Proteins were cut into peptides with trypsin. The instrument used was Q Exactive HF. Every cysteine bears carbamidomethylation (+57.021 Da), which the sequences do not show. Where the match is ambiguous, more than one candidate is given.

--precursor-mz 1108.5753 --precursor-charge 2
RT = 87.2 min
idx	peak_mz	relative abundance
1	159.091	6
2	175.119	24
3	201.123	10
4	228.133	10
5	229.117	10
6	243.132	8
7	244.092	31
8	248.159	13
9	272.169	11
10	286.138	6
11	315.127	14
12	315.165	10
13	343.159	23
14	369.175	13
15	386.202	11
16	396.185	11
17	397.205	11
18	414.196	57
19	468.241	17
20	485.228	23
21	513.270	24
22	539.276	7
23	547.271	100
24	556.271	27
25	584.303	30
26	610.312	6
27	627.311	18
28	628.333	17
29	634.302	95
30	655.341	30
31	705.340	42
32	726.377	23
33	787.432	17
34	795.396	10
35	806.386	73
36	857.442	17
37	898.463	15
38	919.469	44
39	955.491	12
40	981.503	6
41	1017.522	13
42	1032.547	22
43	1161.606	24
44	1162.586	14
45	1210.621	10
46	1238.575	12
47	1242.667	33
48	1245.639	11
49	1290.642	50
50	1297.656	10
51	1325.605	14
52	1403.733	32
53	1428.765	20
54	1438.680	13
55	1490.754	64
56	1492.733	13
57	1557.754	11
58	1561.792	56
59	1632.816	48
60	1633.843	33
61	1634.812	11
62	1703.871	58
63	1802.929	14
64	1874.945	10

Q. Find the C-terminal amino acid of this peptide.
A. Lysine, symbol K.

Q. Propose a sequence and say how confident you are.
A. GGEVAVAAASLEELLTASPSDTK (prob. 90%)

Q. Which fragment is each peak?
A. 547.27 (y5), 634.30 (y6), 806.39 (y8), 1490.75 (y14), 1703.87 (y17), 414.20 (b5), 1561.79 (y15), 1290.64 (y12), 1632.82 (y16), 919.47 (y9), 705.34 (y7), 1403.73 (y13), 244.09 (b3), 655.34 (b8), 584.30 (b7), 1161.61 (y11), 513.27 (b6), 343.16 (b4), 726.38 (b9), 1032.55 (y10), 1802.93 (y18), 248.16 (y2), 396.19 (b5-H2O), 386.20 (a5), 201.12 (internal SL), 1297.66 (b14), 795.40 (b10-H2O), 229.12 (internal EV), 315.17 (a4), 243.13 (internal LE), 286.14 (internal GEV)

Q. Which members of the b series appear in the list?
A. b3, b4, b5, b6, b7, b8, b9 and b14.

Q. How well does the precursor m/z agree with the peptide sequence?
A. +6.3 ppm, based on a calculated m/z of 1108.5683.

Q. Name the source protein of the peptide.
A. Signal recognition particle subunit SRP72 (A0A7M7G6T7), residues 459 to 481 (shared; other genes: 1).